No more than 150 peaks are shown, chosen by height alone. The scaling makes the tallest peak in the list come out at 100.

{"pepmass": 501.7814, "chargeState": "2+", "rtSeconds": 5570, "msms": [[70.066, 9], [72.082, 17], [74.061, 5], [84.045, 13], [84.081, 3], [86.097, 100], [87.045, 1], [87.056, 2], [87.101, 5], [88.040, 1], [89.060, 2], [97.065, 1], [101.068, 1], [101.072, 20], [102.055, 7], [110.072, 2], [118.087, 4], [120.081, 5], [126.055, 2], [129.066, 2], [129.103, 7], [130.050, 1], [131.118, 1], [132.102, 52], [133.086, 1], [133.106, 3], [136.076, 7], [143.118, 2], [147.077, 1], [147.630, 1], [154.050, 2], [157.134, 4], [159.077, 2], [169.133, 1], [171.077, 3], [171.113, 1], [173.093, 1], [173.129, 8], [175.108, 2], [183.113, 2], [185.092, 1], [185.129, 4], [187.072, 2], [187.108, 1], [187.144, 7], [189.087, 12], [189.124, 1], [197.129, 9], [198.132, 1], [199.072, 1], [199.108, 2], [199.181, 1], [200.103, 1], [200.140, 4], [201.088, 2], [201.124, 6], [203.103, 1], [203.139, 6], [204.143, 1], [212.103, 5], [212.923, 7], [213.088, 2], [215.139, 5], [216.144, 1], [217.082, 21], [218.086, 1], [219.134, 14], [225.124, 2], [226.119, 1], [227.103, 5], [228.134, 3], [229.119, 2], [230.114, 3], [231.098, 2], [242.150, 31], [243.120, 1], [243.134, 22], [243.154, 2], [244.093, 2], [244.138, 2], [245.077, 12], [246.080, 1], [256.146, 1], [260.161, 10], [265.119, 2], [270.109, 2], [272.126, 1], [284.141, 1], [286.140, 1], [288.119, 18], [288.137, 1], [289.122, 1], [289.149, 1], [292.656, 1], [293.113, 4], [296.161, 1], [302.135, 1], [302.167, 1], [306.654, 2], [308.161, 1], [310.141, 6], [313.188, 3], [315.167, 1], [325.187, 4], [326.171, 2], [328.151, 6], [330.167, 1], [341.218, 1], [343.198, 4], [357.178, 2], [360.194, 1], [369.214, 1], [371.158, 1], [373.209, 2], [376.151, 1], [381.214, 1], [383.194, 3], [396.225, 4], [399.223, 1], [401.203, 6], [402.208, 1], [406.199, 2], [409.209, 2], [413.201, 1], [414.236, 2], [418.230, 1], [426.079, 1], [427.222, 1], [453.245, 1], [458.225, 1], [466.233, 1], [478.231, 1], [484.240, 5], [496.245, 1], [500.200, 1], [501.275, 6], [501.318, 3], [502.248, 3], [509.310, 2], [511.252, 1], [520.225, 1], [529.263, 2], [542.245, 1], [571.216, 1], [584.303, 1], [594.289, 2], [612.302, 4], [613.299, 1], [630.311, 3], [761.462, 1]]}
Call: SEALQTIQL
Estimated probability: 0.99
Alternative assignments: none found
PTMs: none | Elemental formula: C43H75N11O16 | Calculated monoisotopic mass: 1001.5393 Da | Precursor error: +8.9 ppm | Intensity explained: 60% | Backbone bonds with an ion: 7 of 8 | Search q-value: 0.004 | Protein: Dystonin (DST, Q03001) | Protein positions: 1489-1497 | Species: Homo sapiens
Explained peaks:
  86.10 imm(L/I)
  132.10 y(1)
  242.15 y(2)-H2O
  243.13 y(2)-NH3
  217.08 b(2)
  101.07 imm(Q)
  288.12 b(3)
  84.05 imm(E-H2O)
  189.09 a(2)
  260.16 y(2)
  197.13 int(TI-H2O)
  102.06 imm(E)
  187.14 int(TI-CO)
  401.20 b(4)
  212.10 int(QT-H2O)
  215.14 int(TI)
  87.10 imm(L/I) M+1
  74.06 imm(T)
  157.13 int(AL-CO)
  612.30 b(6)-H2O
  325.19 int(LQT-H2O)
  343.20 int(LQT)
  185.13 int(AL)
  313.19 int(ALQ)
  230.11 int(QT)
  133.11 y(1) M+1
  630.31 b(6)
  383.19 b(4)-H2O
  201.09 int(EA)
  373.21 a(4)
  270.11 b(3)-H2O
  529.26 b(5)
  243.15 y(2)-H2O M+1
  414.24 int(ALQT)
  244.14 y(2)-NH3 M+1
  198.13 int(TI-H2O) M+1
  199.07 b(2)-H2O
  613.30 b(6)-H2O M+1
  218.09 b(2) M+1
  402.21 b(4) M+1
  289.12 b(3) M+1
  511.25 b(5)-H2O
  216.14 int(TI) M+1
  173.09 int(EA-CO)

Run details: The sample was sourced from Homo sapiens. HLA-I complexes immunoprecipitated with cross-linked W6/32 antibody from 10^8 cells, C18 desalting, iRT spike-in; Easy-nLC 1200 with 450 mm C18 column, 120 min gradient, Q Exactive HF-X, DDA Top20 and DIA. Sample conditions: strain: HAP1; material: cultured cells; extract: HLA class I immunopeptides (W6/32 immunoprecipitation). These peptides were analyzed without prior protease digestion. Ions fragmented via HCD.